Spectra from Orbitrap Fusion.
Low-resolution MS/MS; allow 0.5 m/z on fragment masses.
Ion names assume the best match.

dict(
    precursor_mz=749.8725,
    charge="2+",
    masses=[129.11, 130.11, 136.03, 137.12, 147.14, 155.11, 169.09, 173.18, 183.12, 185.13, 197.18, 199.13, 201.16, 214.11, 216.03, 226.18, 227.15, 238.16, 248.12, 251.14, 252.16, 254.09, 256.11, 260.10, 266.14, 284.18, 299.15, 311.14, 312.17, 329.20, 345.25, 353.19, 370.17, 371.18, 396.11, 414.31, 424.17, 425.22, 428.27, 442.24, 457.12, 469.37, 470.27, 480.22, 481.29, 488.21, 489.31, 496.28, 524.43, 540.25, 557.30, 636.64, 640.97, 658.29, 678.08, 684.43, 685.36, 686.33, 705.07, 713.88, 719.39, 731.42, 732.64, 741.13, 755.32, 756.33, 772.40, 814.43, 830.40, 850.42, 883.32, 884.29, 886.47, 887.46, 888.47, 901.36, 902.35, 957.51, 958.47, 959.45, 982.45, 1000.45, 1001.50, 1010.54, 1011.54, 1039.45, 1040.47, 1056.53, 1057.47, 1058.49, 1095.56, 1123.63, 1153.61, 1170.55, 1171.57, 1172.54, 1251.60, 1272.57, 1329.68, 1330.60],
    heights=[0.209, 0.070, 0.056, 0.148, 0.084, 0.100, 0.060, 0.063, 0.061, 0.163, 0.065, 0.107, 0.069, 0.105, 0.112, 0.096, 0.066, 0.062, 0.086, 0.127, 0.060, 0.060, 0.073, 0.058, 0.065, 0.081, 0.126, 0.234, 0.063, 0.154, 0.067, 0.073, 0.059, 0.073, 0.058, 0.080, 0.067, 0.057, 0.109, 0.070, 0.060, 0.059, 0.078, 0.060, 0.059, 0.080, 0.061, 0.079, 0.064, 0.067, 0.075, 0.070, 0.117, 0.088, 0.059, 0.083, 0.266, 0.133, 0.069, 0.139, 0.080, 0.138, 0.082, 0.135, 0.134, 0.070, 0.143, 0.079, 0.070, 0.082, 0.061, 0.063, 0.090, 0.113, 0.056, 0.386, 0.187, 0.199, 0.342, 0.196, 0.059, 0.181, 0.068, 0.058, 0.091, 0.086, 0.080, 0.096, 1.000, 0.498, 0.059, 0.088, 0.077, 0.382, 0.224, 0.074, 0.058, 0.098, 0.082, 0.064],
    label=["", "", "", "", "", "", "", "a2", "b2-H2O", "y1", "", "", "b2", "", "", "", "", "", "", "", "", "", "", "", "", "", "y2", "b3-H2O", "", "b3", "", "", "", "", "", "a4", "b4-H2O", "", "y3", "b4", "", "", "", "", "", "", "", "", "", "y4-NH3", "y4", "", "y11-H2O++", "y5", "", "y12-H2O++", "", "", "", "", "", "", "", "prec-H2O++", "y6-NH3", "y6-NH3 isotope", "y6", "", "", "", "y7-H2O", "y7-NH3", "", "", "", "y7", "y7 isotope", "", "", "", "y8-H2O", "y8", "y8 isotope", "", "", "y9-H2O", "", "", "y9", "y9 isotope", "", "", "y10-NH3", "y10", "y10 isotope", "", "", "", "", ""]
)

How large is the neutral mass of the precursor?
The expression (m/z − 1.00728) × 2 evaluates to 1497.730 Da.

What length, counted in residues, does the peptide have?
13 residues.

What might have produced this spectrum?
* LSQIGVENTEENR(+10) [very strong]

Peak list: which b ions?
b2, b3 and b4.

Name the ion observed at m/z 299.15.
The signal at m/z 299.15 is annotated y2: the last 2 residues (NR), charge 1+.